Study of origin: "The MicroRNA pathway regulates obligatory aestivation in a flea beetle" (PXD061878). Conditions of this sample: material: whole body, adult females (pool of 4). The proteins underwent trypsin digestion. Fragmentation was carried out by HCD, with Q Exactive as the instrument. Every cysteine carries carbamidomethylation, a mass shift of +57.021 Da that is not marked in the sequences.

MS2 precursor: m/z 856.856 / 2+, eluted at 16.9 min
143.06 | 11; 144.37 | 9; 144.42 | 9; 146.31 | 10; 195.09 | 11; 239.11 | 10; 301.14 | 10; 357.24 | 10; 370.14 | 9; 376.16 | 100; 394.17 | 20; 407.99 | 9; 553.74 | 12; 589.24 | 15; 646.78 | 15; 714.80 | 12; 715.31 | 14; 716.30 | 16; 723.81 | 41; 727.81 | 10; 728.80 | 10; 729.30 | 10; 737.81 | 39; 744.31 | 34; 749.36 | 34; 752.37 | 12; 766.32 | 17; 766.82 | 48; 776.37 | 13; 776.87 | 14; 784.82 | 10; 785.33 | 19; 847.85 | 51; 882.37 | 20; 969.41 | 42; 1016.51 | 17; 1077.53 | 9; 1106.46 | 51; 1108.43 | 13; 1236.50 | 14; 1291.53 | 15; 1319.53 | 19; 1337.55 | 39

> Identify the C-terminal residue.
Tyrosine [Y].

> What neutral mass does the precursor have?
The calculation (m/z − 1.00728) × 2 returns 1711.697 Da.

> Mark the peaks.
376.16 y3+; 847.85 parent-H2O++; 1106.46 y10+; 969.41 y9+; 737.81 b16++; 1337.55 b15+; 744.31 b9+; 882.37 y8+; 1319.53 b15-H2O+; 785.33 y16++ M+1; 766.32 b17++; 589.24 b8-H2O+; 1291.53 y13+; 1236.50 b14+; 1108.43 b13+; 553.74 y10++; 195.09 int. HG; 239.11 int. TH; 727.81 y14++; 729.30 b16-NH3++; 728.80 b16-H2O++; 784.82 y16++

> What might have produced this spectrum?
GSGGYGGAHSGGYQTHGY
How sure: very strong, 99%

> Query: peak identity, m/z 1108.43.
That peak, m/z 1108.43, is b13+: the first 13 residues (GSGGYGGAHSGGY), charge 1+.

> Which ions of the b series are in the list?
b9, b13, b14, b15, b16 and b17.

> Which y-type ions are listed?
y3, y8, y9, y10, y13, y14 and y16.